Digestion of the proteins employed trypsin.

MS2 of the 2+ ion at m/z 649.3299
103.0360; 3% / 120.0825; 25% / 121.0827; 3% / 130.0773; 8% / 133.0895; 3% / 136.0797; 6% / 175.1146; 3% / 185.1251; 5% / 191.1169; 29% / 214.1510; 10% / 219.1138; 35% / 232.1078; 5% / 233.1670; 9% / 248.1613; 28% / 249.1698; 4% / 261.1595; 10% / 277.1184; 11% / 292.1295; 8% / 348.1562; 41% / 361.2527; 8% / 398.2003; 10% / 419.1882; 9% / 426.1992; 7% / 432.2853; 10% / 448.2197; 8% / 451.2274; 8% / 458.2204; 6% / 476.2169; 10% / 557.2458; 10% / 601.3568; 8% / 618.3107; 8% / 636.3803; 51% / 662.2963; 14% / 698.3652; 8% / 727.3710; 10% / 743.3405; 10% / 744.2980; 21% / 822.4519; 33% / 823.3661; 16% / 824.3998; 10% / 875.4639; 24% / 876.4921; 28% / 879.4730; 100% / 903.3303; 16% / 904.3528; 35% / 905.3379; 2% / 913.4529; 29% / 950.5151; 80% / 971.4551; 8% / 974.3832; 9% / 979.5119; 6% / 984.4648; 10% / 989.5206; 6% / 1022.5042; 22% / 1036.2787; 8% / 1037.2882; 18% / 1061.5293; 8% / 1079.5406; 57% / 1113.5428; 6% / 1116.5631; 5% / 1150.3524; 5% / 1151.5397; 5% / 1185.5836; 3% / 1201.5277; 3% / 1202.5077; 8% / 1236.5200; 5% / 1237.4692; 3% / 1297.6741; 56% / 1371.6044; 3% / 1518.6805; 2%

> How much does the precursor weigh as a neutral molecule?
That works out to 1296.645 Da: (m/z − 1.00728) × 2.

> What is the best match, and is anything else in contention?
1. AFEAGWGFALTK (confidence 0.99)

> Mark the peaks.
[(248.1613, "y2"), (432.2853, "y4"), (636.3803, "y6"), (822.4519, "y7"), (879.4730, "y8"), (950.5151, "y9"), (1079.5406, "y10"), (219.1138, "b2"), (348.1562, "b3"), (419.1882, "b4"), (476.2169, "b5"), (662.2963, "b6"), (1151.5397, "b11"), (1061.5293, "y10-H2O"), (191.1169, "a2"), (448.2197, "a5"), (277.1184, "int(FE)"), (120.0825, "F immonium")]

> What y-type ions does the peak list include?
y2, y4, y6, y7, y8, y9 and y10.

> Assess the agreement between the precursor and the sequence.
The expected m/z is 649.3324, making the error -3.9 ppm.

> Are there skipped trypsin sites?
Missed cleavages: none.